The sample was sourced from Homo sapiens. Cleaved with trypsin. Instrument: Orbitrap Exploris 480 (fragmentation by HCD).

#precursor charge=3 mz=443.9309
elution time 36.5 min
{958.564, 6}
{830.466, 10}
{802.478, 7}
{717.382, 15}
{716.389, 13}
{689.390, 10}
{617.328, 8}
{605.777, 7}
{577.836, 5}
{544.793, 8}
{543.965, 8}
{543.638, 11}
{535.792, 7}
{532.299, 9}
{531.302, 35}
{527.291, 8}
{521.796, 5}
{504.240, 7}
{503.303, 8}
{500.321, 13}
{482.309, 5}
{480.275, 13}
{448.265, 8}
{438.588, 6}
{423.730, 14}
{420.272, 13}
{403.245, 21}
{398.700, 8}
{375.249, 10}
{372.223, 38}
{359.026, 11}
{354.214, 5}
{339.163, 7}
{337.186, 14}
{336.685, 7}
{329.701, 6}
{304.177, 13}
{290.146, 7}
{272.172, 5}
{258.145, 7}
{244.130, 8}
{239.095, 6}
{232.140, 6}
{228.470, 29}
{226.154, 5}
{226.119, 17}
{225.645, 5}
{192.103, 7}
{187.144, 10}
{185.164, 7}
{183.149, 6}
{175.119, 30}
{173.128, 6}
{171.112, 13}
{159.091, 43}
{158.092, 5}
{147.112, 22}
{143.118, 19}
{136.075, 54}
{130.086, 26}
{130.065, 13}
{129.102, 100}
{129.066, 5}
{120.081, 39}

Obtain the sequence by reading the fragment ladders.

Since the precursor at m/z 443.9309 has charge 3+, its neutral mass is 1328.771 Da.

Reading from the C-terminal end, the y series starts at water plus a proton (19.018):
y1 147.112: +128.094 = K
y3 372.223: +225.111 = a mass that would fit P + Q
y4 500.321: +128.098 = K
Spacing between the final y ion and MH+: 829.46 = an open gap

b series read N-terminus first; origin at a proton (1.007):
b2 304.177: +303.170 = a mass that would fit F + R
b3 403.245: +99.068 = V
b4 531.302: +128.057 = Q
b5 717.382: +186.080 = W
b6 830.466: +113.084 = L/I
b7 958.564: +128.098 = K
How far from the last b ion to MH+ minus water? 353.20 = an open gap

Partial sequence: {303.170}VQWLK{225.111}K. Any L could be I.

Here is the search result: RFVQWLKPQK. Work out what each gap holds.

303.170 Da is RF, whose residues add up to 303.170.
225.111 Da is PQ, whose residues add up to 225.111.
Its calculated mass is 1328.772 Da, and the precursor gives 1328.771.

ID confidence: near certain
Peak assignments:
120.08 imm. F
129.10 y1-H2O
130.09 y1-NH3
147.11 y1
159.09 imm. W
258.15 y2-NH3
304.18 b2
354.21 y3-H2O
372.22 y3
375.25 a3
403.25 b3
482.31 y4-H2O
500.32 y4
531.30 b4
689.39 a5
717.38 b5
830.47 b6
958.56 b7